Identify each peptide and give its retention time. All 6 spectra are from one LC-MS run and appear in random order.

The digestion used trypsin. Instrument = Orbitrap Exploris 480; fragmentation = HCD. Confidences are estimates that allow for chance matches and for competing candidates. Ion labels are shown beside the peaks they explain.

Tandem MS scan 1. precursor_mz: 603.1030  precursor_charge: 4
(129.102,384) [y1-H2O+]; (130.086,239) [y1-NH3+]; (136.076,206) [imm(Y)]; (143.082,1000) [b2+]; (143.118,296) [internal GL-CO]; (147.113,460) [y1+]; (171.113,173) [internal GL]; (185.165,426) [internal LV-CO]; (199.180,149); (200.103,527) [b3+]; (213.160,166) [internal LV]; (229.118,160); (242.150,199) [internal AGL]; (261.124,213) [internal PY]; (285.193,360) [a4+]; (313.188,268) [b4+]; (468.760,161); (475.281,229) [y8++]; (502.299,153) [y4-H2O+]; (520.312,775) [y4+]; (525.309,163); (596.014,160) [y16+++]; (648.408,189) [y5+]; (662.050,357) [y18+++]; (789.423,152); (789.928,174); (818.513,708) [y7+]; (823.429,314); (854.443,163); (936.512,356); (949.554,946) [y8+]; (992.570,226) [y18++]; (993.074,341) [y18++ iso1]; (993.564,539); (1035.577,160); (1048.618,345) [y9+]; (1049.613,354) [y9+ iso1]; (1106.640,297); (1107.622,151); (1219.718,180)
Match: AAGLIPTHLTTTALVMGLKPYIK
Confidence in the match: 0.99
Eluted at 65.9 min

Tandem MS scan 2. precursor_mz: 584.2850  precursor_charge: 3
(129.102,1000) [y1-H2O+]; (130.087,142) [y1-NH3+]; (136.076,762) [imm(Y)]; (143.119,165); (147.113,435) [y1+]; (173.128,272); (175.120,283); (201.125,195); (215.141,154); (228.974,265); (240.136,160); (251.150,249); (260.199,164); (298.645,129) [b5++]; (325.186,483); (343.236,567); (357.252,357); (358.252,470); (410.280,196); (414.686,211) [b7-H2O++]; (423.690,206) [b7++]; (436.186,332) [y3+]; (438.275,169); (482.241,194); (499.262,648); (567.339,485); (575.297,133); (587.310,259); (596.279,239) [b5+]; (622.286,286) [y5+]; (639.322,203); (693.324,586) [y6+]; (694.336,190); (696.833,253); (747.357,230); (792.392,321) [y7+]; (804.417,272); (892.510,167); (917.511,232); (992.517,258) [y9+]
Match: NKDTHYSLVASVC(+57.02)EK
Confidence in the match: 0.99
Eluted at 26.3 min

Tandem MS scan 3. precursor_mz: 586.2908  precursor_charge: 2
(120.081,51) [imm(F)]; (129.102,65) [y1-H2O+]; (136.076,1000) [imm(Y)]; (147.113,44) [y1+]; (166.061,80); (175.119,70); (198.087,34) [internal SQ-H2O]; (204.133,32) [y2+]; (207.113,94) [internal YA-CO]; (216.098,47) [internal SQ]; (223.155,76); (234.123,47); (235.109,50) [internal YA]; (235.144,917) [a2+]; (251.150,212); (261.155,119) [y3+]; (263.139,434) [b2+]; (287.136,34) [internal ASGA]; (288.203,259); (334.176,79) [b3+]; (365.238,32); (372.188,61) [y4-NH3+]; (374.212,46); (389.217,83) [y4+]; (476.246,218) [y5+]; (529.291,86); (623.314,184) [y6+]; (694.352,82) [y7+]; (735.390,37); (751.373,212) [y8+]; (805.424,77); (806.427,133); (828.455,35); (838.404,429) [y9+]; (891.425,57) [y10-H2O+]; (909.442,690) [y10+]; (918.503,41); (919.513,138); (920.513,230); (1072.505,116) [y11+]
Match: VYASGAFSQGGK
Confidence in the match: 0.99
Eluted at 25.2 min

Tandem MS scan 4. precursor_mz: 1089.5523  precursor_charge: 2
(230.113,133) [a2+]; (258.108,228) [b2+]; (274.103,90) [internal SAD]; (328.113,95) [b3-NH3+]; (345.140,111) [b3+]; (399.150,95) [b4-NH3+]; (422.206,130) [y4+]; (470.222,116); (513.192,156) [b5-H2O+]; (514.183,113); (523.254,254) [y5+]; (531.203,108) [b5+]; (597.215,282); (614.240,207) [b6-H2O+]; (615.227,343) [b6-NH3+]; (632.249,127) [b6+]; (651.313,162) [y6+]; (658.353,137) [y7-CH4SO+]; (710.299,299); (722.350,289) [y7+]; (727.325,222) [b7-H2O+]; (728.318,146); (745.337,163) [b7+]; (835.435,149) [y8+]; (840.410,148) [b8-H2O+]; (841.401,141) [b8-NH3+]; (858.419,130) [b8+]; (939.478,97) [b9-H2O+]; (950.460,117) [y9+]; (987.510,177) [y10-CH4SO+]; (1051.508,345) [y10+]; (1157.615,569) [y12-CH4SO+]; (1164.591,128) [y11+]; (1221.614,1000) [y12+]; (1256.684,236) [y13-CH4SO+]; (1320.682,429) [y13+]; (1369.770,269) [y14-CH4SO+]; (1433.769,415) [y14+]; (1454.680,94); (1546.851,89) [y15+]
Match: QESADTILVGITDIAQTM(+15.99)AGK
Confidence in the match: 0.99
Eluted at 73.4 min

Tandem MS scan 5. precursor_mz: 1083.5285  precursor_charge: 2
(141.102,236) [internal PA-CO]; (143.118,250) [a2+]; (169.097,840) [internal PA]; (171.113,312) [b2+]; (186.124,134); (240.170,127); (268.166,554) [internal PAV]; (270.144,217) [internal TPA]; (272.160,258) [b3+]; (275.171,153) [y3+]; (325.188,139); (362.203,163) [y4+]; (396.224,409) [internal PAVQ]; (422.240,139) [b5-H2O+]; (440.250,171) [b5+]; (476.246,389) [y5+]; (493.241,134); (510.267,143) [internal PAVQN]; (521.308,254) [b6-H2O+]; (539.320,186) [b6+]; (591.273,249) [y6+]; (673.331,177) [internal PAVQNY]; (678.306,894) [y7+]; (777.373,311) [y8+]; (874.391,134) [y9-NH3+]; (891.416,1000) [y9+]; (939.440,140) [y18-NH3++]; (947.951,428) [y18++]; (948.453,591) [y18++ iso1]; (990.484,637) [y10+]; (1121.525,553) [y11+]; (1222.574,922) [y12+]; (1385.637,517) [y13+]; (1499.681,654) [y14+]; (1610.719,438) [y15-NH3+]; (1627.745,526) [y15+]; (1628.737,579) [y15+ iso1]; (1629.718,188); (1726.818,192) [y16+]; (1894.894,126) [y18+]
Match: GLTPAVQNYTMVNVSDNSGAK
Confidence in the match: 0.99
Eluted at 51.2 min

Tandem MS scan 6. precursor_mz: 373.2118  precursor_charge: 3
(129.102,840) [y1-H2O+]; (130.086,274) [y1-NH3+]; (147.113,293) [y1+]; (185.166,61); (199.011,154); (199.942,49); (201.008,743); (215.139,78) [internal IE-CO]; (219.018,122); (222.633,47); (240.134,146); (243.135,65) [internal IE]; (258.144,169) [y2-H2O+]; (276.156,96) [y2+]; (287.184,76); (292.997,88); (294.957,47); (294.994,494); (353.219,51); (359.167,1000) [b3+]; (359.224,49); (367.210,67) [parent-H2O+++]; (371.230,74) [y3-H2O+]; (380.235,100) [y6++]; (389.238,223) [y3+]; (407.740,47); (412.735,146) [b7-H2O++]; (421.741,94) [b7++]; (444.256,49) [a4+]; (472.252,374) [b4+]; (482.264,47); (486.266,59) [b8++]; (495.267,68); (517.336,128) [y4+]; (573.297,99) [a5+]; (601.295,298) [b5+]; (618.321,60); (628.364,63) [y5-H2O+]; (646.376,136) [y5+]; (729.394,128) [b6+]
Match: RSDIEKLEK
Confidence in the match: 0.99
Eluted at 18.2 min